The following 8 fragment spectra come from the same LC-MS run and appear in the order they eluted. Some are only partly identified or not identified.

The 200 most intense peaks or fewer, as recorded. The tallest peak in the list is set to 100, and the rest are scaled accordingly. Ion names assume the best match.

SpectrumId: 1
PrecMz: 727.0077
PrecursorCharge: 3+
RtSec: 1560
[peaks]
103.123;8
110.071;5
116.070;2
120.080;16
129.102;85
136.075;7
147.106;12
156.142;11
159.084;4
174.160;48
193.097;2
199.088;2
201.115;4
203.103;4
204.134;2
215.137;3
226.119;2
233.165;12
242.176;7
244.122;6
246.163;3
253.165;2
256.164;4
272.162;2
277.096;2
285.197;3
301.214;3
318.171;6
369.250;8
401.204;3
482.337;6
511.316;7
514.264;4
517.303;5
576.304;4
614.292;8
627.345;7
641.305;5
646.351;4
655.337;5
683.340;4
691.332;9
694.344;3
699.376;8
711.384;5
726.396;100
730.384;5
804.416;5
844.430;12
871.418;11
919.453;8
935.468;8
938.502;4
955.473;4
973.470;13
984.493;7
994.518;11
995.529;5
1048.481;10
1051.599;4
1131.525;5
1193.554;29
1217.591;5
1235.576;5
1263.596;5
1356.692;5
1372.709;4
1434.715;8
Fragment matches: 576.30 = y(5), 691.33 = y(6), 804.42 = y(7), 919.45 = y(8), 1048.48 = y(9), 514.26 = b(5), 627.35 = b(6), 871.42 = b(8), 984.49 = b(9), 1131.53 = b(10), 129.10 = y(1)-H2O, 226.12 = b(2)-NH3
Sequence: KNEAAIN[Deamidated]EIM[Oxidation]EDLDTNVDK, 90%
Residues whose order the peaks leave open: K1-A5, N7-E8, T15-K19

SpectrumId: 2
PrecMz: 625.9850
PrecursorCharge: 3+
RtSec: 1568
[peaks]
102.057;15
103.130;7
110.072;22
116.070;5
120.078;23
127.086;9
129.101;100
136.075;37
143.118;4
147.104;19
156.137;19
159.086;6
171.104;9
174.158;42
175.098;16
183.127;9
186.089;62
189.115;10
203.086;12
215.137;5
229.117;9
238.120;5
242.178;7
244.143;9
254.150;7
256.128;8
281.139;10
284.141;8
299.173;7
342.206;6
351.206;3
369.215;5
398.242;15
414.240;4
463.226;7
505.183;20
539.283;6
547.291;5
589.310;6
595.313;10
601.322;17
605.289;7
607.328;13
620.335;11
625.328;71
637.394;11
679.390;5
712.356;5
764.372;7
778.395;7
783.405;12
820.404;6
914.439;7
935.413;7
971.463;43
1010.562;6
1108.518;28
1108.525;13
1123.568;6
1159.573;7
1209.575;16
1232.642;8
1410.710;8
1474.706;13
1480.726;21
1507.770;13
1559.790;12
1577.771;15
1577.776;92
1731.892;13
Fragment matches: 620.34 = y(6), 783.41 = y(7), 914.44 = y(8), 971.46 = y(9), 1108.52 = y(10), 1209.58 = y(11), 605.29 = y(11) 2+, 712.36 = y(13) 2+, 1480.73 = y(14), 1577.78 = y(15), 186.09 = b(2), 299.17 = b(3), 1559.79 = y(15)-H2O, 238.12 = internal PGT-H2O, 256.13 = internal PGT, 369.22 = internal LPGT, 110.07 = immonium H, 136.08 = immonium Y
Sequence: ANLPGTITHGMYSSATVR, 99%
Residues whose order the peaks leave open: A1-N2, T6-I7, S13-R18

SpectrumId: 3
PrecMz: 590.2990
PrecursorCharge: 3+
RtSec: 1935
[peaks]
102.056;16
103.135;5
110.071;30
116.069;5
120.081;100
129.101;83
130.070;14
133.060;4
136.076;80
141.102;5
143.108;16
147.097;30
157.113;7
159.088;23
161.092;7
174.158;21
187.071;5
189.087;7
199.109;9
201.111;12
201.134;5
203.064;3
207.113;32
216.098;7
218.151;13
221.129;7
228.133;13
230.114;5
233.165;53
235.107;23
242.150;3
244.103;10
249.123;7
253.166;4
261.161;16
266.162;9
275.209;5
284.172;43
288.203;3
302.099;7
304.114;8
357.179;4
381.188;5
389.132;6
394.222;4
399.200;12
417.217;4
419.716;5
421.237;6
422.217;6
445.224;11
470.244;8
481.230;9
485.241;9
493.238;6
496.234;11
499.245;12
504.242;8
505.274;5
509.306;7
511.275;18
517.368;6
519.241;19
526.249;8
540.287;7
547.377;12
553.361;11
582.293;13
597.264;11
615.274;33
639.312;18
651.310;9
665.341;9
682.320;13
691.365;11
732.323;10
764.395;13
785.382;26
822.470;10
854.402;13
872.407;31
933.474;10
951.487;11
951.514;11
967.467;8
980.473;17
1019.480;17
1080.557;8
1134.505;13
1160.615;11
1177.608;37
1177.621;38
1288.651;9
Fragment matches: 275.21 = y(2), 509.31 = y(4), 822.47 = y(7), 951.51 = y(8), 1080.56 = y(9), 1177.61 = y(10), 235.11 = b(2), 129.10 = y(1)-H2O, 1288.65 = y(11)-H2O, 207.11 = a(2), 102.06 = immonium E, 136.08 = immonium Y
Sequence: YALNEPEEALEAYKK with an M+1 precursor, 90%
Residues whose order the peaks leave open: Y1-A2, L3-E5, A9-E11, A12-Y13

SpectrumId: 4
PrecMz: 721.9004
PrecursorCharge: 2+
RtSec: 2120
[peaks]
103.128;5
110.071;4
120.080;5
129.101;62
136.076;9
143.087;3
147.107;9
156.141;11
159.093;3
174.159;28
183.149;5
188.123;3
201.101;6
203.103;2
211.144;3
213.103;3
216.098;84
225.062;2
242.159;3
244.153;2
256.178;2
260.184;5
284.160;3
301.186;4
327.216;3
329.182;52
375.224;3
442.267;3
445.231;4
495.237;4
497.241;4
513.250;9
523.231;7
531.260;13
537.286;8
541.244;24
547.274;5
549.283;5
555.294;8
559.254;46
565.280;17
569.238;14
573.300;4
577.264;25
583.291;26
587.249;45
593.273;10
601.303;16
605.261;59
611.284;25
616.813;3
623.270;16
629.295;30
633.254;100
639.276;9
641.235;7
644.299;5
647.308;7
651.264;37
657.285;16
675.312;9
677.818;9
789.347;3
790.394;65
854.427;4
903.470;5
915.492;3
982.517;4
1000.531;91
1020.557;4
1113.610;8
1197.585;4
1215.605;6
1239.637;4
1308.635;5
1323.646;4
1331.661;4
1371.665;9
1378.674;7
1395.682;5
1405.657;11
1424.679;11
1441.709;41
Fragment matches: 375.22 = y(3), 549.28 = y(5), 790.39 = y(8), 903.47 = y(9), 1000.53 = y(10), 1113.61 = y(11), 216.10 = b(2), 329.18 = b(3), 442.27 = b(4), 129.10 = y(1)-H2O, 445.23 = y(4)-NH3, 982.52 = y(10)-H2O, 301.19 = a(3)
Sequence: TNIIPIPSGSSVEK with an M+1 precursor, 99%
Residues whose order the peaks leave open: T1-N2, P7-G9, V12-K14

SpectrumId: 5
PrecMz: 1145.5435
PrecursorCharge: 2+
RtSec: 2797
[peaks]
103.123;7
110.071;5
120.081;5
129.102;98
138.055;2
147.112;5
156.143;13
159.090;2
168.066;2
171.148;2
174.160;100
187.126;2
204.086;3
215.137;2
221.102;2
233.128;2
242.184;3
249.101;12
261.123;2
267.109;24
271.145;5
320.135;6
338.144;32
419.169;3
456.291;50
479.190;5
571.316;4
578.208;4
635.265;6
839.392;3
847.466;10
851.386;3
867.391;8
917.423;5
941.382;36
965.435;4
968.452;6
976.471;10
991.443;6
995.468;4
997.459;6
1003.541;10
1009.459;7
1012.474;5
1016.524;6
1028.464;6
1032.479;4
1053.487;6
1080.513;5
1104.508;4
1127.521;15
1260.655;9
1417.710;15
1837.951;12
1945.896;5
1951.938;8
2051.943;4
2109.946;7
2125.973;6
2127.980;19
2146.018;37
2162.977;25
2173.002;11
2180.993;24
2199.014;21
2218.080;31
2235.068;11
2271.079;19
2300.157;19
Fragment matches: 456.29 = y(4), 571.32 = y(5), 847.47 = y(7), 1003.54 = y(9), 1260.66 = y(11), 267.11 = b(2), 338.14 = b(3), 965.44 = b(17) 2+, 249.10 = b(2)-H2O, 320.14 = b(3)-H2O, 110.07 = immonium H
Sequence: EHAPYSDDLEQGVYLDPLAR with an M+2 precursor, 45%; EHAPYSDDLEQ[Deamidated]GVYLDPLAR with an M+1 precursor, 40%
Either deamidation, or the instrument picked a heavier isotope.

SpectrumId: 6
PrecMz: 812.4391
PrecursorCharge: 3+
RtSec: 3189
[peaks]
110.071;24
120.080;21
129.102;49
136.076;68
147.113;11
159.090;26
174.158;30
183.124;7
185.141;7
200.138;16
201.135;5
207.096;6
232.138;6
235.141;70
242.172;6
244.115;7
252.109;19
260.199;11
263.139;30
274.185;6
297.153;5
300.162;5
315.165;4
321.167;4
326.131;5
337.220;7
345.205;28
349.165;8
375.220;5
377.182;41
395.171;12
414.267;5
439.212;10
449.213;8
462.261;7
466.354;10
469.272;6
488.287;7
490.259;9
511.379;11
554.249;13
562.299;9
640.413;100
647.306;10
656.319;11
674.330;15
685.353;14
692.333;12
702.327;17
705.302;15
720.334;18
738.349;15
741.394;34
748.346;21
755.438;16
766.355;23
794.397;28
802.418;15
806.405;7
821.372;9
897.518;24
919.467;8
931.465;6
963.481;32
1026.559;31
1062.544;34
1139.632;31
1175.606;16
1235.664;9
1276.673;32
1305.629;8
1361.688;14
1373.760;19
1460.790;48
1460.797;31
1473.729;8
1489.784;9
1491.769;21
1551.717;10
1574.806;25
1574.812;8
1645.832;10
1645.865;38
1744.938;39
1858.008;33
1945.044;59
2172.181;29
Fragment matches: 232.14 = y(2), 640.41 = y(6), 755.44 = y(7), 897.52 = y(9), 1026.56 = y(10), 1139.63 = y(11), 1460.79 = y(14), 1574.81 = y(15), 1645.87 = y(16), 1744.94 = y(17), 1858.01 = y(18), 1945.04 = y(19), 2172.18 = y(21), 263.14 = b(2), 377.18 = b(3), 490.26 = b(4), 235.14 = a(2), 297.15 = internal NLS-H2O, 315.17 = internal NLS, 110.07 = immonium H, 136.08 = immonium Y
Sequence: YVNLSLVANPSHLEAADPVVLGR with an M+1 precursor, 98%
Residues whose order the peaks leave open: Y1-V2, P10-H12, P18-L21, G22-R23

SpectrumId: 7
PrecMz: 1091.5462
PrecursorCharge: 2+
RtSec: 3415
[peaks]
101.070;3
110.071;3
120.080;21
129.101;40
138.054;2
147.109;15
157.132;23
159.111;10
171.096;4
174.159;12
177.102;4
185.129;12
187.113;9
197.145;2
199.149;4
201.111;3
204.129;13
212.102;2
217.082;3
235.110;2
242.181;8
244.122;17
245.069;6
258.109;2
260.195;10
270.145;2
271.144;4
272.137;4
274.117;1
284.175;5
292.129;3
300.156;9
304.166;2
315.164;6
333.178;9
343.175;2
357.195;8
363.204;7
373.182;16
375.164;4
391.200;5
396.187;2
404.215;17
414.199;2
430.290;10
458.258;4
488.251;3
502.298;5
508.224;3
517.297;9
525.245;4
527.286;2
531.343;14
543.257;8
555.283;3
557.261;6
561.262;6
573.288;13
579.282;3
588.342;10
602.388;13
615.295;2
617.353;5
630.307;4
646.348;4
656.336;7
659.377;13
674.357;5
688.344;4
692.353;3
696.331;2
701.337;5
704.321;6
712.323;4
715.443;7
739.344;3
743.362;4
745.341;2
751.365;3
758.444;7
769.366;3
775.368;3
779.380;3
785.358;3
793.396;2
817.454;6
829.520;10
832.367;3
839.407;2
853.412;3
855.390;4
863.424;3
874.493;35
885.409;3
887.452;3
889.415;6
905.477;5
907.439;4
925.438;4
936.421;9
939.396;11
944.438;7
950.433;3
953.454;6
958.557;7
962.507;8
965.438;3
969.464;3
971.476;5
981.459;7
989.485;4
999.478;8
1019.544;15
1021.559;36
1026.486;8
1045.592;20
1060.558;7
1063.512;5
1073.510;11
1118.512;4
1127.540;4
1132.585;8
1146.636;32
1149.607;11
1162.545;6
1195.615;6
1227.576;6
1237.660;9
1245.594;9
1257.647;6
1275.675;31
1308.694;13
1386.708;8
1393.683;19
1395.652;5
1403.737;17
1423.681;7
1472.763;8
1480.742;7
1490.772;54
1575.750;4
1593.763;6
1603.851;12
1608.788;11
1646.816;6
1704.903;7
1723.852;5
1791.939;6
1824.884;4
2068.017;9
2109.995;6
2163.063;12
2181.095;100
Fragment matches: 333.18 = y(3), 404.22 = y(4), 517.30 = y(5), 588.34 = y(6), 659.38 = y(7), 758.44 = y(8), 1019.54 = y(11), 1237.66 = y(13), 1308.69 = y(14), 1480.74 = y(16), 1608.79 = y(18), 1723.85 = y(19), 1824.88 = y(20), 2068.02 = y(22), 458.26 = b(4), 573.29 = b(5), 630.31 = b(6), 701.34 = b(7), 944.44 = b(10), 1162.55 = b(12), 712.32 = b(15) 2+, 1593.76 = b(17), 989.49 = b(21) 2+, 129.10 = y(1)-H2O, 315.16 = y(3)-H2O, 646.35 = y(14)-NH3 2+, 853.41 = y(19)-H2O 2+, 555.28 = b(5)-H2O, 855.39 = b(9)-H2O, 1073.51 = b(11)-H2O, 1575.75 = b(17)-H2O, 1646.82 = b(18)-H2O, 2181.10 = p, 120.08 = immonium F
Sequence: IKDTN[Deamidated]GAGDAFAGGFVAALAEGK with an M+1 precursor, 90%
Residues whose order the peaks leave open: K2-D3, G8-D9, F11-A12, G13-F15, G22-K23

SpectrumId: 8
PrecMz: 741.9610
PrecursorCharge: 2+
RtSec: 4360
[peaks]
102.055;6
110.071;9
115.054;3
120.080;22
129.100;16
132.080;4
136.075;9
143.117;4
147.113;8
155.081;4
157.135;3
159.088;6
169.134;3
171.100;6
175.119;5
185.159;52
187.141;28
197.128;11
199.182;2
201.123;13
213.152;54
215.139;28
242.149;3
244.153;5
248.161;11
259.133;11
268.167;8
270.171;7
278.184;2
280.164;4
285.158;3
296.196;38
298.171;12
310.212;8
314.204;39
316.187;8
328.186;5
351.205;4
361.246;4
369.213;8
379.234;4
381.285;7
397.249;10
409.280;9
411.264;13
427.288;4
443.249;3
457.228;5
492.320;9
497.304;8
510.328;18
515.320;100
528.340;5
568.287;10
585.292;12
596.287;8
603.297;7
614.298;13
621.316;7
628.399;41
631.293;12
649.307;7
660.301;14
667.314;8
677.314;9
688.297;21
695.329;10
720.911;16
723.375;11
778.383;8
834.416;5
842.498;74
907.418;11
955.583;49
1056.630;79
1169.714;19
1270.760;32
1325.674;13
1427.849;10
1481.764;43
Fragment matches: 147.11 = y(1), 248.16 = y(2), 361.25 = y(3), 515.32 = y(5), 628.40 = y(6), 842.50 = y(8), 955.58 = y(9), 1056.63 = y(10), 1169.71 = y(11), 1270.76 = y(12), 314.20 = b(3), 427.29 = b(4), 528.34 = b(5), 497.30 = y(5)-H2O, 296.20 = b(3)-H2O, 409.28 = b(4)-H2O, 510.33 = b(5)-H2O, 155.08 = internal PG, 197.13 = internal LT-H2O, 215.14 = internal LT, 268.17 = internal LPG, 316.19 = internal TLT, 328.19 = internal LVD, 369.21 = internal PGLT
Sequence: VLTLTLVDLPGLTK, 99%
Residues whose order the peaks leave open: V1-L2, V7-D8, P10-G11

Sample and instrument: Enzymatic digestion was performed using trypsin.